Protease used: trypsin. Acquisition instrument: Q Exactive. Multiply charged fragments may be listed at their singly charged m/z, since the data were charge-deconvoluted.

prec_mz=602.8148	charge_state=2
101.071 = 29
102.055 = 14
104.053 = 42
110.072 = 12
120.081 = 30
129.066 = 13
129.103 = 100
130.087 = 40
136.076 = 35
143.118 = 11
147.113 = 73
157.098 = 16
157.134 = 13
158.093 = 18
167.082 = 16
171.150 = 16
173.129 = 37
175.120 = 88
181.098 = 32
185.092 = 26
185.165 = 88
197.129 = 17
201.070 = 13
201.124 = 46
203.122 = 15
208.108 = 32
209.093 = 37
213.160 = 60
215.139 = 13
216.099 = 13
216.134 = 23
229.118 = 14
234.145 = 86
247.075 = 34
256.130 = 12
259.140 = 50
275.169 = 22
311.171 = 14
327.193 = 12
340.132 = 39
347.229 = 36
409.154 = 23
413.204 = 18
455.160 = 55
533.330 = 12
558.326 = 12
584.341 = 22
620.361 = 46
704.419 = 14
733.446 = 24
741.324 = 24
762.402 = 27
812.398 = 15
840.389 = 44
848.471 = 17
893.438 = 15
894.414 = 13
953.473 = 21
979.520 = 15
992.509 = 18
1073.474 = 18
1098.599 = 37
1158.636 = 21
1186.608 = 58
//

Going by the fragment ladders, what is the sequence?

For precursor m/z 602.8148 and charge 2+: neutral mass 1203.615 Da.

y ions read from the C-terminal end; the starting point is water plus a proton (19.018):
y1 147.113: +128.095 = K
y2 234.145: +87.032 = S
y3 347.229: +113.084 = L/I
y5 533.330: +186.101 = a gap that may be S + V (this step gives no order)
y6 620.361: +87.031 = S
y7 733.446: +113.085 = L/I
y8 848.471: +115.025 = D
y9 979.520: +131.049 = M
What is left from the last y ion to MH+: 225.10 = a gap that may be P + Q (this step gives no order)

Result: (225.10 Da)MDLS(186.101 Da)LSK, incomplete where a mass is shown. Any L could be I.

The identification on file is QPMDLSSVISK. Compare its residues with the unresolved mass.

The gap of 225.10 is QP, calculated 225.111.
The gap of 186.101 is SV, calculated 186.100.
Whole peptide: calculated 1203.617 Da, measured 1203.615.

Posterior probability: 99%
Fragment matches:
m/z 101.071: a1
m/z 104.053: immonium M
m/z 129.103: y1-H2O
m/z 130.087: y1-NH3
m/z 147.113: y1
m/z 208.108: b2-H2O
m/z 209.093: b2-NH3
m/z 216.134: y2-H2O
m/z 234.145: y2
m/z 340.132: b3-NH3
m/z 347.229: y3
m/z 455.160: b4-NH3
m/z 533.330: y5
m/z 620.361: y6
m/z 733.446: y7
m/z 741.324: b7-H2O
m/z 840.389: b8-H2O
m/z 848.471: y8
m/z 953.473: b9-H2O
m/z 979.520: y9